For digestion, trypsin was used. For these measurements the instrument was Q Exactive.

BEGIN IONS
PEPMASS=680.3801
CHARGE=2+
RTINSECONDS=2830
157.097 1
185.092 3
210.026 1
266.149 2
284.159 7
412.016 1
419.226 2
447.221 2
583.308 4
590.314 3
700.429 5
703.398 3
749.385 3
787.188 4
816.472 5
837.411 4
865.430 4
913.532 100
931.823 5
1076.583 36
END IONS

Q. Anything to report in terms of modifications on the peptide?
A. No modification to report.

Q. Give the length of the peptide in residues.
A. 13 amino acid residues.

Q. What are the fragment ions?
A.
* 157.097 = a2
* 185.092 = b2
* 266.149 = b3-H2O
* 284.159 = b3
* 419.226 = a4
* 447.221 = b4
* 583.308 = internal PLISGD
* 590.314 = y6
* 703.398 = y7
* 816.472 = y8
* 913.532 = y9
* 1076.583 = y10

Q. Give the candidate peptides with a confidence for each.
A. SPVYPLISGDLAK
Assignment confidence: 99%

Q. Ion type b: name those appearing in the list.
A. b2, b3 and b4.